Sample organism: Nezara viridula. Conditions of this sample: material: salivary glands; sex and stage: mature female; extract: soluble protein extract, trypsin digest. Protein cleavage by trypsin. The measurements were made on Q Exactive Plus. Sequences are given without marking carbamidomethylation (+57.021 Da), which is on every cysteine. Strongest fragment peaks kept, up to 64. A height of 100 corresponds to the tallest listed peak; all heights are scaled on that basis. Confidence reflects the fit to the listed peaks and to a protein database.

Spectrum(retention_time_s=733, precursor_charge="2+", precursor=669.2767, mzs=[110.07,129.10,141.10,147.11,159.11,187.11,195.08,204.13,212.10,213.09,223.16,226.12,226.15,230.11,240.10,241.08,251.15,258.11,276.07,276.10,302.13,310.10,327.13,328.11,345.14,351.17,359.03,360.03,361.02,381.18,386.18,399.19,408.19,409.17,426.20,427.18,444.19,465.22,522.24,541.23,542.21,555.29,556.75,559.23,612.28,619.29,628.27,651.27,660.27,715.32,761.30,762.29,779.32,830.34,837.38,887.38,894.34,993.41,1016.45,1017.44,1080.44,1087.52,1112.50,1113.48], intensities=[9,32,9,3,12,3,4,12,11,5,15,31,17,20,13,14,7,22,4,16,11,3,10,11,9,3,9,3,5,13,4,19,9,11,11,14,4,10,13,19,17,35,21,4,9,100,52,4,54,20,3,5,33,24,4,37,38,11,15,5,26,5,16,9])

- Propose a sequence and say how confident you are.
  QESVDCPGGGM(ox)GK (confidence 99%)

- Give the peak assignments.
  - y1-H2O, 129.10
- y1, 147.11
- y2-NH3, 187.11
- y2, 204.13
- internal-PGG, 212.10
- a2, 230.11
- b2-H2O, 240.10
- b2-NH3, 241.08
- b2, 258.11
- internal-DC, 276.07
- internal-SVD, 302.13
- b3-H2O, 327.13
- b3-NH3, 328.11
- b3, 345.14
- y3, 351.17
- y4, 408.19
- b4-H2O, 426.20
- b4-NH3, 427.18
- y5, 465.22
- y6, 522.24
- b5-H2O, 541.23
- b5-NH3, 542.21
- y7-CH4SO, 555.29
- b5, 559.23
- y7, 619.29
- prec-H2O++, 660.27
- y8-CH4SO, 715.32
- y8-NH3, 762.29
- y8, 779.32
- y9-CH4SO, 830.34
- y9, 894.34
- y10, 993.41
- y11-CH4SO, 1016.45
- y11, 1080.44